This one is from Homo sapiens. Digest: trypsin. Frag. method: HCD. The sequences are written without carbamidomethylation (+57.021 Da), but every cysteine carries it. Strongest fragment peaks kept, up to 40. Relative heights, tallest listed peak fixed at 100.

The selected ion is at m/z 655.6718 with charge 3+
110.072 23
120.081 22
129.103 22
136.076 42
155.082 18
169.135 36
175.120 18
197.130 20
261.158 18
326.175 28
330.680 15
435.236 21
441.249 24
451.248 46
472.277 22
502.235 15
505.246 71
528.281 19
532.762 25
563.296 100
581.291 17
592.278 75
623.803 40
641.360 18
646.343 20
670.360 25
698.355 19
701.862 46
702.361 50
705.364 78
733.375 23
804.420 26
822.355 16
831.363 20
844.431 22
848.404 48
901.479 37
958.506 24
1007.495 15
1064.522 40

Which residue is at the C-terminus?
Lysine, symbol K.

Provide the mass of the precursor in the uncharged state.
By the relation M = (m/z − 1.00728) × 3, M is 1963.994 Da.

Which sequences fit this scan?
{"PSHLQPPSYGPVLSPM[+15.9949]NK": 0.99}

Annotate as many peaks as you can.
110.072 imm H; 129.103 y1-H2O; 136.076 imm Y; 155.082 GP internal; 169.135 PV-CO internal; 197.130 PV internal; 261.158 y2; 330.680 b6 2+; 435.236 b4; 441.249 y4-CH4SO; 451.248 y8 2+; 502.235 PPSYG internal; 505.246 y4; 528.281 y5-CH4SO; 532.762 b10 2+; 563.296 b5; 581.291 b11 2+; 592.278 y5; 641.360 y6-CH4SO; 701.862 y13 2+; 702.361 y13 2+ M+1; 705.364 y6; 804.420 y7; 844.431 b8; 901.479 y8; 958.506 y9; 1007.495 b9; 1064.522 b10

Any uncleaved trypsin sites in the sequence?
No missed sites.

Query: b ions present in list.
b4, b5, b6, b8, b9, b10 and b11.

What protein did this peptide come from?
Tumor protein p73 (TP73, O15350), residues 399 to 416.

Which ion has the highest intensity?
The peak at m/z 563.296 is assigned to b5, which represents the first 5 residues (PSHLQ), charge 1+.